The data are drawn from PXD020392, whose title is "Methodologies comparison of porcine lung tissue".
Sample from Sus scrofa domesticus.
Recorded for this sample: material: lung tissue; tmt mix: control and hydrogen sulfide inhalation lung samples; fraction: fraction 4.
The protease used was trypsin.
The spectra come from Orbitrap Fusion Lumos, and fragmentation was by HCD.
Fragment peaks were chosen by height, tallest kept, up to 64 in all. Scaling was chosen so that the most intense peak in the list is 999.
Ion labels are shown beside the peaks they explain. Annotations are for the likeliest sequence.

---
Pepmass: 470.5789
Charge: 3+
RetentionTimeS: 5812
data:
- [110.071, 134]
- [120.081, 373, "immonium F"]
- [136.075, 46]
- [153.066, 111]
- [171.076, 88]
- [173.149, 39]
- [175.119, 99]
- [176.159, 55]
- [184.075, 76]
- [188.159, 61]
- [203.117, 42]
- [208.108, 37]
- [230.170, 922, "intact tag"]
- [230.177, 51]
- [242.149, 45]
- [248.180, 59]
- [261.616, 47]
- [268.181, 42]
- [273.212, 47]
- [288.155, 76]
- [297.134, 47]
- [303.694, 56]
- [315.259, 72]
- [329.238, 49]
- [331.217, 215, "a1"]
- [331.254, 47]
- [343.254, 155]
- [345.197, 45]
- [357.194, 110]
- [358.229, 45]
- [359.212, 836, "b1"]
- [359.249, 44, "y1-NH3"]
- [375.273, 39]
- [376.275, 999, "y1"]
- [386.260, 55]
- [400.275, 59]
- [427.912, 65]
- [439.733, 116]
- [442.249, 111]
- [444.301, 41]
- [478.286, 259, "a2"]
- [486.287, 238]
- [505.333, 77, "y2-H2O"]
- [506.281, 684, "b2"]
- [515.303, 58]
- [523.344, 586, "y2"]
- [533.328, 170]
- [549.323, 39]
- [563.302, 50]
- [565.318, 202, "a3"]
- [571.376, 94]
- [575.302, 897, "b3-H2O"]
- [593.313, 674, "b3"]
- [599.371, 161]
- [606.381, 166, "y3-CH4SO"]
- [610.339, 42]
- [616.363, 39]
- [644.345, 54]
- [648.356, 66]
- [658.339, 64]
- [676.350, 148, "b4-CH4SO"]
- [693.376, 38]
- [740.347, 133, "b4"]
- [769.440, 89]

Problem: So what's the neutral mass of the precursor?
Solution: The neutral mass is 1408.715 Da, from (m/z − 1.00728) × 3.

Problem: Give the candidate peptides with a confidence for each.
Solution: (tmt)-EFSM(ox)M(ox)FK(tmt)
Match probability: 99%

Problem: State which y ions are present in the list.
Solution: y1 and y2.

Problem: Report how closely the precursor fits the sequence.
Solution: Calc. m/z 470.5785, error +0.9 ppm.

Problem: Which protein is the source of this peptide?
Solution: Spectrin alpha chain, non-erythrocytic 1 (SPTAN1, A0A0B8RZ36), residues 2307 to 2313.